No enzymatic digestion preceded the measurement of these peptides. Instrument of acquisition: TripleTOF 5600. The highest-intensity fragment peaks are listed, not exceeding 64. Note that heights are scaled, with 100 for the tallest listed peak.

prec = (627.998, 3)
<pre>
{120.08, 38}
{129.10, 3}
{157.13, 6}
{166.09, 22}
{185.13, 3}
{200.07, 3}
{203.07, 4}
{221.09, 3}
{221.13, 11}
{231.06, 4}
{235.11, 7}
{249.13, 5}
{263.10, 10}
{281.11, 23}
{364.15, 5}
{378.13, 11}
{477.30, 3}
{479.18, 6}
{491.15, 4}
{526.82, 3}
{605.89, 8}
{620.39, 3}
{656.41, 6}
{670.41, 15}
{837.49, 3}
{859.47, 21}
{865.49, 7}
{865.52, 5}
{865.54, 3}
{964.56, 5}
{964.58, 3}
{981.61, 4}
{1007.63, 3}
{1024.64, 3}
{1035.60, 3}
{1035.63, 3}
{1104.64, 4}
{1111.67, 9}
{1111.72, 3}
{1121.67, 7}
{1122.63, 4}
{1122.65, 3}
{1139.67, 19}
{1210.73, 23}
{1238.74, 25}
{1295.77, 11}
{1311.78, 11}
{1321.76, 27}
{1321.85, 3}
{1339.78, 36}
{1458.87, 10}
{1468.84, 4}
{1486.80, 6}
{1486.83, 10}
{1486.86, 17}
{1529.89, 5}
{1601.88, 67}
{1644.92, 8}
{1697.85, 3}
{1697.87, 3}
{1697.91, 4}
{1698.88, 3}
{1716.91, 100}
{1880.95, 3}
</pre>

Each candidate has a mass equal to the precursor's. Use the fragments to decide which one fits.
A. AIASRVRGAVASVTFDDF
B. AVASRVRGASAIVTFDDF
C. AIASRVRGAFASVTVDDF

Answer: A

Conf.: 0.99
Peak annotations: 166.09 y1, 281.11 y2, 1697.87 y16, 185.13 b2, 981.61 b10, 526.82 b11^2, 1139.67 b12, 1238.74 b13, 1339.78 b14, 1486.86 b15, 1601.88 b16, 1716.91 b17, 263.10 y2-18, 378.13 y3-18, 865.49 b9-17, 964.56 b10-17, 1035.60 b11-17, 1121.67 b12-18, 1122.63 b12-17, 1321.76 b14-18, 1468.84 b15-18, 1698.88 b17-18, 157.13 a2, 1111.67 a12, 1458.87 a15, 203.07 int DD-28, 221.13 int TF-28, 231.06 int DD, 249.13 int TF, 364.15 int TFD, 479.18 int TFDD, 120.08 Imm-F